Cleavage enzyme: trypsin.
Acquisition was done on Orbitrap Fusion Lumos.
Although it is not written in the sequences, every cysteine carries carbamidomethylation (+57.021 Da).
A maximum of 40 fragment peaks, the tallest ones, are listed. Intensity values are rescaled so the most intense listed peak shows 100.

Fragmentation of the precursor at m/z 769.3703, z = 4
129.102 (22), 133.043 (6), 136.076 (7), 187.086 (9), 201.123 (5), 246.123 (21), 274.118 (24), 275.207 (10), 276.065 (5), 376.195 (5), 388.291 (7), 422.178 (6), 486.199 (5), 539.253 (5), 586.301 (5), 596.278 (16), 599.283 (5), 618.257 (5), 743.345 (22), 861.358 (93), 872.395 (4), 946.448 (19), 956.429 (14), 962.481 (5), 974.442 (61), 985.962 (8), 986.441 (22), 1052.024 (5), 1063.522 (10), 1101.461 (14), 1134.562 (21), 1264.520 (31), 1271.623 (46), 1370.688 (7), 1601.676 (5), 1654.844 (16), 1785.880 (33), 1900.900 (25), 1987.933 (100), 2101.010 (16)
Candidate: CSKPICDLISDMGNLVHATNSEEDIKK (firm)
Theoretical neutral mass: 3073.4519 Da; Mass error: +0.1 ppm; Intensity explained: 74%; Cleavages seen: 14 of 26; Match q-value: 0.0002; Neutral mass: 3073.452 Da; Stretches of unproven order: C1-I5, C6-D7, G13-L15, N20-D24
Ions assigned:
129.10 → y1-H2O+
133.04 → a1+
201.12 → internal-IS
275.21 → y2+
276.07 → internal-CD
388.29 → y3+
422.18 → b7-H2O++
486.20 → internal-PICD
586.30 → b5+
599.28 → internal-PICDL
861.36 → b7+
946.45 → a8+
956.43 → b8-H2O+
962.48 → y8+
974.44 → b8+
985.96 → y18-NH3++
1063.52 → y9+
1134.56 → y10+
1271.62 → y11+
1370.69 → y12+
1654.84 → y15+
1785.88 → y16+
1900.90 → y17+
1987.93 → y18+
2101.01 → y19+